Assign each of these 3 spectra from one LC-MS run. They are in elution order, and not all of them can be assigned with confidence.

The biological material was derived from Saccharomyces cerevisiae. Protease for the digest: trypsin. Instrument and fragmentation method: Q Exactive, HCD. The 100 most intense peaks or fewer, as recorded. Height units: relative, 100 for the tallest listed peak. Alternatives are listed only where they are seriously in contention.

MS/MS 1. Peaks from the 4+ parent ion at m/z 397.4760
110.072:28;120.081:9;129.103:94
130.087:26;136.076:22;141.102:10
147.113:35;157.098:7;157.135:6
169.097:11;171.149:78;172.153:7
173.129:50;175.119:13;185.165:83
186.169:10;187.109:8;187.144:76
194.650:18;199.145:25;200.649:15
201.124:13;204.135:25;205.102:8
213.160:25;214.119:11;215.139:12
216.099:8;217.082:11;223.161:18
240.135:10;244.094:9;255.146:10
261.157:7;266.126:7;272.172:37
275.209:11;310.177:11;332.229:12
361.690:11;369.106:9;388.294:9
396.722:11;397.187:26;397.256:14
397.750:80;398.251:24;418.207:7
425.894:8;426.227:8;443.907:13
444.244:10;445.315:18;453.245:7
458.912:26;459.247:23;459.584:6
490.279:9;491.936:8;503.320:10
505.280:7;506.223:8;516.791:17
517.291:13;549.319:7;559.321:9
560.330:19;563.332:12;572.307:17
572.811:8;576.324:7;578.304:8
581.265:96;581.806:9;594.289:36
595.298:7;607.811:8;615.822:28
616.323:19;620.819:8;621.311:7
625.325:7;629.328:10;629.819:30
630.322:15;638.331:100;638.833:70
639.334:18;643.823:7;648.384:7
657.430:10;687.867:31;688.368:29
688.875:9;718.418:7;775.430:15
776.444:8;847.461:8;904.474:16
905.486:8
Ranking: {"IVVNEKESQDLK[+57.0215]K": "70%", "other": "30%"}
Observed mass: 1585.875 Da
Annotation: 129.103 -> y1-18, 130.087 -> y1-17, 147.113 -> y1, 185.165 -> a2, 186.169 -> a2 13C, 213.160 -> b2, 223.161 -> y3^2+, 332.229 -> y2, 425.894 -> y10^3+, 426.227 -> y10^3+ 13C, 445.315 -> y3, 458.912 -> y11^3+, 459.247 -> y11^3+ 13C, 459.584 -> y11^3+ 13C2, 491.936 -> y12^3+, 516.791 -> y8^2+, 517.291 -> y8^2+ 13C, 572.307 -> y9-18^2+, 572.811 -> y9-18^2+ 13C, 629.328 -> y10-18^2+, 629.819 -> y10-17^2+, 630.322 -> y10-17^2+ 13C, 638.331 -> y10^2+, 638.833 -> y10^2+ 13C, 639.334 -> y10^2+ 13C2, 687.867 -> y11^2+, 688.368 -> y11^2+ 13C, 688.875 -> y11^2+ 13C2, 775.430 -> y6, 904.474 -> y7

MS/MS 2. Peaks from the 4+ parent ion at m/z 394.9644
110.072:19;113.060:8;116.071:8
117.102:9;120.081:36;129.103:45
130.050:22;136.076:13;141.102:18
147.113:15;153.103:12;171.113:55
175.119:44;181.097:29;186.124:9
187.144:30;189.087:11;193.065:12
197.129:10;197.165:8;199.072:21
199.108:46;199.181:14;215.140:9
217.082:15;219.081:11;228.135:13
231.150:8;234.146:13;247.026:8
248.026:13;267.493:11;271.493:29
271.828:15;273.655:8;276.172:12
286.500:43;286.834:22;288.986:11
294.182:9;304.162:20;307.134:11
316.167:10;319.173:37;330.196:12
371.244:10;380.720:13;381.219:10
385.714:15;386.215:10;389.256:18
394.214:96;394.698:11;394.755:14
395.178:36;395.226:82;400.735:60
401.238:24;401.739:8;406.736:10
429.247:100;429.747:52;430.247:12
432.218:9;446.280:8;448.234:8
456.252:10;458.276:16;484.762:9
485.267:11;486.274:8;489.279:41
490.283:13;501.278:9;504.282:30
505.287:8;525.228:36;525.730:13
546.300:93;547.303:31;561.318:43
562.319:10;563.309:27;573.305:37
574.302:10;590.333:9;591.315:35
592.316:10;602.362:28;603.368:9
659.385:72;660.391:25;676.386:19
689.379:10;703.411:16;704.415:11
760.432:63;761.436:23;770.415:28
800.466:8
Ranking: {"KFLDSEPTIGK[+57.0215]ER": "75%", "other": "25%"}
Observed mass: 1575.828 Da
Annotation: 120.081 -> imm F, 175.119 -> y1, 186.124 -> b3-18^2+, 273.655 -> y4^2+, 276.172 -> b2, 286.500 -> y7^3+, 286.834 -> y7^3+ 13C, 304.162 -> y2, 330.196 -> y5^2+, 371.244 -> b3-18, 380.720 -> y6^2+, 381.219 -> y6^2+ 13C, 389.256 -> b3, 429.247 -> y7^2+, 429.747 -> y7^2+ 13C, 430.247 -> y7^2+ 13C2, 484.762 -> y8-18^2+, 489.279 -> y3, 490.283 -> y3 13C, 504.282 -> b4, 505.287 -> b4 13C, 546.300 -> y4, 547.303 -> y4 13C, 573.305 -> b5-18, 591.315 -> b5, 592.316 -> b5 13C, 659.385 -> y5, 660.391 -> y5 13C, 760.432 -> y6, 761.436 -> y6 13C

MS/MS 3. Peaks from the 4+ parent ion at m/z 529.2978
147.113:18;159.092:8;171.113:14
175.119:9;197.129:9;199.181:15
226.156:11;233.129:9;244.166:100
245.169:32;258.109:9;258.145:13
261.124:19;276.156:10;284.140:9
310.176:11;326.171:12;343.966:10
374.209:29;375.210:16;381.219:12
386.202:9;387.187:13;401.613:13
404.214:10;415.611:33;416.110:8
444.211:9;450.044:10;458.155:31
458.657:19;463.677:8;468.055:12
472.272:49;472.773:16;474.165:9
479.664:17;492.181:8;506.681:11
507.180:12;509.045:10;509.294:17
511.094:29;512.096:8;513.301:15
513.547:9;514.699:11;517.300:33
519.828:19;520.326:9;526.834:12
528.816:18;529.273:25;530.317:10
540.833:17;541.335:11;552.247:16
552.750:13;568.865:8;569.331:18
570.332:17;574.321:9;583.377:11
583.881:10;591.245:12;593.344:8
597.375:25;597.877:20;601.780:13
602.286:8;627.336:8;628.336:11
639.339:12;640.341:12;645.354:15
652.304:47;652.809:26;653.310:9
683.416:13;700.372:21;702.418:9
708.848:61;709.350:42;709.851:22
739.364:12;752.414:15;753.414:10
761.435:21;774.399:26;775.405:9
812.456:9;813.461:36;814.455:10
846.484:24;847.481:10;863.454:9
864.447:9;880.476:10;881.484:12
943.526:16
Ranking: {"K[+57.0215]LIGSIKPWLM[+15.9949]EQLQEK": "65%", "[+57.0215]-KLIGSIKPWLM[+15.9949]EQLQEK": "20%", "other": "15%"}
Observed mass: 2113.162 Da
Annotation, taking the likeliest candidate: 147.113 -> y1, 159.092 -> imm W, 226.156 -> b4-18^2+, 258.145 -> y2-18, 276.156 -> y2, 386.202 -> y3-18, 387.187 -> y3-17, 404.214 -> y3, 513.301 -> prec-64^4+, 513.547 -> prec-64^4+ 13C, 517.300 -> y4, 540.833 -> b9^2+, 541.335 -> b9^2+ 13C, 597.375 -> b10^2+, 597.877 -> b10^2+ 13C, 628.336 -> y5-17, 645.354 -> y5, 774.399 -> y6, 775.405 -> y6 13C